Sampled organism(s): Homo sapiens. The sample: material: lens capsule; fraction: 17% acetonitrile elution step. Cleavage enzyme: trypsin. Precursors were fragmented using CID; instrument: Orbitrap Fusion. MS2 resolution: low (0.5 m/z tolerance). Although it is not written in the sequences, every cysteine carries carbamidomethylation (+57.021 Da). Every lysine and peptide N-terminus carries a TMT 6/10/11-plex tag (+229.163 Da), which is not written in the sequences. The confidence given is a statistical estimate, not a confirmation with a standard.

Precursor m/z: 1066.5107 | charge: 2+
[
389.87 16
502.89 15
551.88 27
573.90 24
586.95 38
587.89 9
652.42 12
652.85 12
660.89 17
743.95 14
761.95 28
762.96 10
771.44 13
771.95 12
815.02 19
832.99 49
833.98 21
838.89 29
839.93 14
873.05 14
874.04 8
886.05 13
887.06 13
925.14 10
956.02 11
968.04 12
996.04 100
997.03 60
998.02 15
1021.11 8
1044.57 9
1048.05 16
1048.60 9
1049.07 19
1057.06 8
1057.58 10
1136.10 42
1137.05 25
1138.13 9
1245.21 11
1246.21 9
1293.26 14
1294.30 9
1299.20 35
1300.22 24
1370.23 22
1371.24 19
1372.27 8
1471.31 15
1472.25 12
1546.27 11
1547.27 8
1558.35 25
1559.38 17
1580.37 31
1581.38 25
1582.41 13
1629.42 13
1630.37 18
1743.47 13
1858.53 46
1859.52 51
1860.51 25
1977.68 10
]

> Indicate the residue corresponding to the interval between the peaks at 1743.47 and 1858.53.
Gap: 115.06 | Match: aspartate (D) | Residue mass: 115.03

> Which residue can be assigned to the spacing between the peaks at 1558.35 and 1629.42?
The residue matching the gap of 71.07 is alanine (A), residue mass 71.04.

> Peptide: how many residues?
A total of 17 residues.

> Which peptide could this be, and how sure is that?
{"CLASTAYAPEATDYDVR": "99%"}

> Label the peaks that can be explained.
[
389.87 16 b1
502.89 15 b2
551.88 27 y4
573.90 24 b3
586.95 38 ?
587.89 9 ?
652.42 12 ?
652.85 12 ?
660.89 17 b4
743.95 14 b5-H2O
761.95 28 b5
762.96 10 b5 iso1
771.44 13 ?
771.95 12 ?
815.02 19 b6-H2O
832.99 49 b6
833.98 21 b6 iso1
838.89 29 ?
839.93 14 ?
873.05 14 ?
874.04 8 ?
886.05 13 ?
887.06 13 ?
925.14 10 ?
956.02 11 ?
968.04 12 y8
996.04 100 b7
997.03 60 b7 iso1
998.02 15 ?
1021.11 8 ?
1044.57 9 ?
1048.05 16 y9-NH3
1048.60 9 ?
1049.07 19 b8-H2O
1057.06 8 precursor-H2O²⁺
1057.58 10 ?
1136.10 42 y10
1137.05 25 y10 iso1
1138.13 9 ?
1245.21 11 ?
1246.21 9 ?
1293.26 14 b10
1294.30 9 b10 iso1
1299.20 35 y11
1300.22 24 y11 iso1
1370.23 22 y12
1371.24 19 y12 iso1
1372.27 8 ?
1471.31 15 y13
1472.25 12 y13 iso1
1546.27 11 ?
1547.27 8 ?
1558.35 25 y14
1559.38 17 y14 iso1
1580.37 31 b13
1581.38 25 b13 iso1
1582.41 13 ?
1629.42 13 y15
1630.37 18 ?
1743.47 13 b14
1858.53 46 b15
1859.52 51 b15 iso1
1860.51 25 ?
1977.68 10 ?
]